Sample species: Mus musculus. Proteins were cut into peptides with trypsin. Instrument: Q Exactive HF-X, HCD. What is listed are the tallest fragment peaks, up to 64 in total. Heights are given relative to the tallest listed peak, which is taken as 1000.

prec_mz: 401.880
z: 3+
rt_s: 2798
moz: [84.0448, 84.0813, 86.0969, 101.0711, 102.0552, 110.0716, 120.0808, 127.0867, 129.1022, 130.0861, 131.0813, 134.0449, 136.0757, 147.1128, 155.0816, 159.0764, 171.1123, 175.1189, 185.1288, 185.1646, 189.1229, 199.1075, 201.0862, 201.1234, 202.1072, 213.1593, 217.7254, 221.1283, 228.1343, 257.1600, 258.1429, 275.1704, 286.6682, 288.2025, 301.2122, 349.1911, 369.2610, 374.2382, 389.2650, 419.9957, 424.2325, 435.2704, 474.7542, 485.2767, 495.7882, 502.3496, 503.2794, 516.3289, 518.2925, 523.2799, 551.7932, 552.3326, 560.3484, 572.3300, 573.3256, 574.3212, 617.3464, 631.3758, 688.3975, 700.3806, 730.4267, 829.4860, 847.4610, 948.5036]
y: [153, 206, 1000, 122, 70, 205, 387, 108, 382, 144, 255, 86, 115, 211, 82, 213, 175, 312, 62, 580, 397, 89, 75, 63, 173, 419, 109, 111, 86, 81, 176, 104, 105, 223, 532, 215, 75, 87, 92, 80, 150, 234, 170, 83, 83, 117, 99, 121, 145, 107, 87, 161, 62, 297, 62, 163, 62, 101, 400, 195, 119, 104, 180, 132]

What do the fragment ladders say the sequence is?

Neutral precursor mass: 1202.618 Da, from m/z 401.880 at charge 3+.

y series | from C-terminus | start H2O + H+ (19.018):
y1 175.1189: +156.1011 = R
y2 288.2025: +113.0836 = L/I
y3 435.2704: +147.0679 = F
y4 572.3300: +137.0596 = H
y5 700.3806: +128.0506 = Q
y6 847.4610: +147.0804 = F
y7 948.5036: +101.0426 = T
From the end of the y ladder to the whole peptide (MH+): 255.12 = a gap, left open

Reading, N- to C-terminus: [gap 255.12]TFQHFLR (unresolved stretches are given as masses). I and L are not distinguished.

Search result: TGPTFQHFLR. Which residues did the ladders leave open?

Gap 255.12 -> TGP (255.122)
Peptide mass: 1202.620 Da (calculated).

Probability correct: 0.99
Fragment assignments: 86.0969 = L/I immonium | 120.0808 = F immonium | 175.1189 = y_1 | 572.3300 = y_4 | 131.0813 = a_2 | 435.2704 = y_3 | 288.2025 = y_2 | 349.1911 = y_8(3+) | 159.0764 = b_2 | 110.0716 = H immonium | 700.3806 = y_5 | 847.4610 = y_6 | 474.7542 = y_7(2+) | 84.0448 = Q-NH3 immonium | 424.2325 = y_6(2+) | 948.5036 = y_7 | 101.0711 = Q immonium | 523.2799 = y_8(2+) | 286.6682 = y_4(2+) | 551.7932 = y_9(2+) | 228.1343 = a_3